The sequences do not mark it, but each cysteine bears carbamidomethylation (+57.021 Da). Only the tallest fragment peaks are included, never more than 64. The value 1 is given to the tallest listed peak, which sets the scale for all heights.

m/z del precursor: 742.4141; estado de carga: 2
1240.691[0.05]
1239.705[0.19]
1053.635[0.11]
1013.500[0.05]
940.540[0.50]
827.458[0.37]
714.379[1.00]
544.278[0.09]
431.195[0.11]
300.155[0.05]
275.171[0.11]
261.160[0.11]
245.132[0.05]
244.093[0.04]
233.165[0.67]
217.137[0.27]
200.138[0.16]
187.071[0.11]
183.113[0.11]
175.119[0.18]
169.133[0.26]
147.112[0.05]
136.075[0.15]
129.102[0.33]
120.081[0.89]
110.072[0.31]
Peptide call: LMGEILIPAELER
Certainty: 50%
Alternatives: LMGEILLPAELER (prob. 50%)
The I/L forms fit the peaks equally well.
Assignments for the leading candidate: 175.12 y1, 187.07 internal-GE, 217.14 a2, 245.13 b2, 300.16 internal-GEI, 431.20 b4, 544.28 b5, 714.38 y6, 827.46 y7, 940.54 y8, 1053.64 y9, 1239.71 y11

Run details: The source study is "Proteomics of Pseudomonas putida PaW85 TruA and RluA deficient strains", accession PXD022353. Organism(s): Pseudomonas putida KT2440. Sample details: strain: PaW85 (KT2440 isogenic); material: whole cells; genotype: rluA deletion; medium: M9 glucose + casamino acids; time: mid-log phase. Enzymatic digestion was performed using trypsin. The instrument used was LTQ Orbitrap XL.